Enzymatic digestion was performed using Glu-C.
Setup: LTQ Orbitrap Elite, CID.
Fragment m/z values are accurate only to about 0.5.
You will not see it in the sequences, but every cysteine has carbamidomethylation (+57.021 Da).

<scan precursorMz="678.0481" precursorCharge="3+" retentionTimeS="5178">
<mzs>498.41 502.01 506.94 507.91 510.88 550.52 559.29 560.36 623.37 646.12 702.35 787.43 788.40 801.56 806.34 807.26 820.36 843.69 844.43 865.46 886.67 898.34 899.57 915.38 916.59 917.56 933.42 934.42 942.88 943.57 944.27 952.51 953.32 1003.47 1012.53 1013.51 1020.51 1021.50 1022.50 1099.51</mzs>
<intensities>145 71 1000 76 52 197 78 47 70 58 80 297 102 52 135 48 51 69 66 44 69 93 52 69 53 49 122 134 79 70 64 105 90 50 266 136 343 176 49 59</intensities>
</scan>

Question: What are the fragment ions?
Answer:
ion	m/z
y7	787.43
y9 +PQ	1012.53
y9++	506.94
y10 +S	1099.51
y17++	952.51
b7	820.36
b8 +L	933.42
b9 +S	1020.51
b9++	510.88
b11++ +PQ	623.37
b14++ +DLK	801.56
b16++ +LG	886.67
y8-NH3	898.34
b6-NH3	702.35
b9-NH3	1003.47
y10++ or b10-H2O++	550.52
y7 iso1	788.40
y9 iso1	1013.51
b9 iso1	1021.50

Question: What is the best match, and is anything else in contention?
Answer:
1. KAYKDLTLSPQDLKLGLE - confident

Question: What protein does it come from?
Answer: Tyrosine--tRNA ligase, cytoplasmic (tys1, O14055), residues 301 to 318.

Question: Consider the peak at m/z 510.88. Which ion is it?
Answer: m/z 510.88 is labelled b9++, which refers to the first 9 residues (KAYKDLTLS), charge 2+.

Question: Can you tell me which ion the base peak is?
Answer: The peak at m/z 506.94 is assigned to y9++, which represents the last 9 residues (PQDLKLGLE), charge 2+.